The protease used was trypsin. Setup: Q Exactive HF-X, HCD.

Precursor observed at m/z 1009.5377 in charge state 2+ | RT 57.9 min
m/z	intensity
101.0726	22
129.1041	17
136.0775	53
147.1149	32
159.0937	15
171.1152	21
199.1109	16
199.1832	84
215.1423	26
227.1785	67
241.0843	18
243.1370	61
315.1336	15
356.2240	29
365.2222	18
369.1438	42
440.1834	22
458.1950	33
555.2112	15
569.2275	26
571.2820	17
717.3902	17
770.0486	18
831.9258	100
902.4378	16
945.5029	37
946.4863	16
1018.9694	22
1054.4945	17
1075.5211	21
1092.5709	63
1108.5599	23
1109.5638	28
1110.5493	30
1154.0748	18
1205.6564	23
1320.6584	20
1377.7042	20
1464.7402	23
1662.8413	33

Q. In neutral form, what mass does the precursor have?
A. From (m/z − 1.00728) × 2 we get 2017.061 Da.

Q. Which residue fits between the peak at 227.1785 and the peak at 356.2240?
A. A gap of 129.0455 fits glutamate (E), residue mass 129.0426.

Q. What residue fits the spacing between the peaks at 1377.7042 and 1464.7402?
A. A difference of 87.0360 is observed; it matches serine (S), residue mass 87.0320.

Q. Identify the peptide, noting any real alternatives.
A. LIEPTSGDIFLDDQDLVK
How sure: 99%

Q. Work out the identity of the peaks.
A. y1 147.1149, y6 717.3902, y8 945.5029, y9 1092.5709, y10 1205.6564, y12 1377.7042, y13 1464.7402, y15 1662.8413, y15 2+ 831.9258, b2 227.1785, b3 356.2240, y1-H2O 129.1041, a2 199.1832, internal PT-CO 171.1152, internal PT 199.1109, internal IE-CO 215.1423, internal IE 243.1370, internal PTSGD 458.1950, internal PTSGDI 571.2820, immonium Q 101.0726

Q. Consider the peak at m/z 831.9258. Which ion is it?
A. The peak at m/z 831.9258 is y15 2+: the last 15 residues (PTSGDIFLDDQDLVK), charge 2+.

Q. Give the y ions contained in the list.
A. y1, y6, y8, y9, y10, y12, y13 and y15.

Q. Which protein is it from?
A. Quaternary amine transport ATP-binding protein (RAK27_16970, A0AAW9KDZ1, Carnobacterium maltaromaticum), residues 76 to 93.

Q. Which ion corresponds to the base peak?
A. The ion y15 2+ gives the peak at m/z 831.9258; it corresponds to the last 15 residues (PTSGDIFLDDQDLVK), charge 2+.